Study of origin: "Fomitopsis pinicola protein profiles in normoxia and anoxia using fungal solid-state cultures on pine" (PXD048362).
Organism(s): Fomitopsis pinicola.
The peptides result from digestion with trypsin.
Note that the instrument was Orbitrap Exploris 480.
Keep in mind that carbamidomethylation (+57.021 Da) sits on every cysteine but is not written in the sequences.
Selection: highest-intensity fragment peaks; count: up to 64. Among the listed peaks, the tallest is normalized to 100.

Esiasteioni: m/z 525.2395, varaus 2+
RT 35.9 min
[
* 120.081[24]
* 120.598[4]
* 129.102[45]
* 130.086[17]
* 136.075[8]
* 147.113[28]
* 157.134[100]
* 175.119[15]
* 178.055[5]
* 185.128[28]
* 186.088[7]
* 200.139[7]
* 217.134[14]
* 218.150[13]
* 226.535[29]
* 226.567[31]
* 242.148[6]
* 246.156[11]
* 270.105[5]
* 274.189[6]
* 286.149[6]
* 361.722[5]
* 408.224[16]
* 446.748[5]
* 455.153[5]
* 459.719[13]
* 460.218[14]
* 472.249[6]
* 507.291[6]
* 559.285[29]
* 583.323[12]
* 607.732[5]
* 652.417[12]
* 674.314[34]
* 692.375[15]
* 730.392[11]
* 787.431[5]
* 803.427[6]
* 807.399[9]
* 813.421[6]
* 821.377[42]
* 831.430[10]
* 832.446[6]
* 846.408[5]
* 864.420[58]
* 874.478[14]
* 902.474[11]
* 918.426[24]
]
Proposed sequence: MPFDSPEAR, 99%
Modified residues: none; Formula: C45H68N12O15S; Matched intensity: 27%; Bonds covered: 7 of 8; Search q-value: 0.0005; Precursor neutral mass: 1048.464 Da
Explained peaks:
[
* 120.081[24] (imm(F))
* 120.598[4] (none)
* 129.102[45] (none)
* 130.086[17] (none)
* 136.075[8] (none)
* 147.113[28] (none)
* 157.134[100] (none)
* 175.119[15] (y1)
* 178.055[5] (none)
* 185.128[28] (none)
* 186.088[7] (none)
* 200.139[7] (none)
* 217.134[14] (none)
* 218.150[13] (none)
* 226.535[29] (none)
* 226.567[31] (none)
* 242.148[6] (none)
* 246.156[11] (y2)
* 270.105[5] (none)
* 274.189[6] (none)
* 286.149[6] (none)
* 361.722[5] (none)
* 408.224[16] (none)
* 446.748[5] (none)
* 455.153[5] (none)
* 459.719[13] (y8^2+)
* 460.218[14] (y8^2+ M+1)
* 472.249[6] (y4)
* 507.291[6] (none)
* 559.285[29] (y5)
* 583.323[12] (none)
* 607.732[5] (none)
* 652.417[12] (none)
* 674.314[34] (y6)
* 692.375[15] (none)
* 730.392[11] (none)
* 787.431[5] (none)
* 803.427[6] (none)
* 807.399[9] (none)
* 813.421[6] (none)
* 821.377[42] (y7)
* 831.430[10] (none)
* 832.446[6] (none)
* 846.408[5] (none)
* 864.420[58] (none)
* 874.478[14] (none)
* 902.474[11] (none)
* 918.426[24] (y8)
]
Looks chimeric with: ALGDGQVNFK/2 at m/z 524.78, with y1 (147.113), b2 (185.128), b3 (242.148), y3 (408.224), y4 (507.291), y6 (692.375), y7 (807.399), y8 (864.420)